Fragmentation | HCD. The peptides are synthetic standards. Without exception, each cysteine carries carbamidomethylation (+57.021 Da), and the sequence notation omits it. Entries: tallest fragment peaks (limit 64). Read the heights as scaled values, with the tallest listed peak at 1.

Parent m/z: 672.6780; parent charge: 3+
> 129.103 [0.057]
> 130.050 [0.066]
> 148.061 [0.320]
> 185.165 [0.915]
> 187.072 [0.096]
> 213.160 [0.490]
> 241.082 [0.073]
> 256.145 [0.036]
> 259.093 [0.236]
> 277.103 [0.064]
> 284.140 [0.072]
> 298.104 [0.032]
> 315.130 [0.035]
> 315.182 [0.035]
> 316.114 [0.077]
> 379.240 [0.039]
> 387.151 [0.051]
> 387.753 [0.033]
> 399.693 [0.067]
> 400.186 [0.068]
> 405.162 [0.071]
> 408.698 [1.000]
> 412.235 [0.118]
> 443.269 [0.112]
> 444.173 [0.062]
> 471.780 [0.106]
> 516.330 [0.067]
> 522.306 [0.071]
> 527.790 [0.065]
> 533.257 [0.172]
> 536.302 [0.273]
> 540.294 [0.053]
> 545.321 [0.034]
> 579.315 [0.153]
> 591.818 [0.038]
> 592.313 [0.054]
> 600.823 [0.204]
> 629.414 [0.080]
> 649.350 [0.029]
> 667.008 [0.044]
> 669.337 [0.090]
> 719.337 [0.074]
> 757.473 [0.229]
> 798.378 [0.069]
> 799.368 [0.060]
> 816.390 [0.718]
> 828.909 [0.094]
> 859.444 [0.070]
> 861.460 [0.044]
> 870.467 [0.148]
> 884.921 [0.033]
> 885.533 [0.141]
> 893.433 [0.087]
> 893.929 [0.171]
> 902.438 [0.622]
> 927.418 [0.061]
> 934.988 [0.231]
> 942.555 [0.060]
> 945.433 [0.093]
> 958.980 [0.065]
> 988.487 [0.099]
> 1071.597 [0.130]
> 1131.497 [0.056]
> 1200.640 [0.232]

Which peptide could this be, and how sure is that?
* VIFRLQQGEEPWKQEE, high

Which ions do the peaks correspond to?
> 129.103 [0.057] ?
> 130.050 [0.066] y1-H2O
> 148.061 [0.320] y1
> 185.165 [0.915] a2
> 187.072 [0.096] internal GE
> 213.160 [0.490] b2
> 241.082 [0.073] ?
> 256.145 [0.036] internal PW-CO
> 259.093 [0.236] y2-H2O
> 277.103 [0.064] y2
> 284.140 [0.072] internal PW
> 298.104 [0.032] internal GEE-H2O
> 315.130 [0.035] internal QGE
> 315.182 [0.035] internal WK
> 316.114 [0.077] internal GEE
> 379.240 [0.039] b6^2+
> 387.151 [0.051] y3-H2O
> 387.753 [0.033] ?
> 399.693 [0.067] y6-H2O^2+
> 400.186 [0.068] y6-NH3^2+
> 405.162 [0.071] y3
> 408.698 [1.000] y6^2+
> 412.235 [0.118] internal PWK
> 443.269 [0.112] b7^2+
> 444.173 [0.062] internal QGEE
> 471.780 [0.106] b8^2+
> 516.330 [0.067] b4
> 522.306 [0.071] ?
> 527.790 [0.065] b9-NH3^2+
> 533.257 [0.172] y4
> 536.302 [0.273] b9^2+
> 540.294 [0.053] internal PWKQ
> 545.321 [0.034] internal FRLQ
> 579.315 [0.153] ?
> 591.818 [0.038] b10-H2O^2+
> 592.313 [0.054] b10-NH3^2+
> 600.823 [0.204] b10^2+
> 629.414 [0.080] b5
> 649.350 [0.029] b11^2+
> 667.008 [0.044] precursor-NH3^3+
> 669.337 [0.090] internal PWKQE
> 719.337 [0.074] y5
> 757.473 [0.229] b6
> 798.378 [0.069] y6-H2O
> 799.368 [0.060] y6-NH3
> 816.390 [0.718] y6
> 828.909 [0.094] y13^2+
> 859.444 [0.070] ?
> 861.460 [0.044] b14-H2O^2+
> 870.467 [0.148] b14^2+
> 884.921 [0.033] ?
> 885.533 [0.141] b7
> 893.433 [0.087] y14-H2O^2+
> 893.929 [0.171] y14-NH3^2+
> 902.438 [0.622] y14^2+
> 927.418 [0.061] y7-H2O
> 934.988 [0.231] b15^2+
> 942.555 [0.060] b8
> 945.433 [0.093] y7
> 958.980 [0.065] y15^2+
> 988.487 [0.099] ?
> 1071.597 [0.130] b9
> 1131.497 [0.056] y9
> 1200.640 [0.232] b10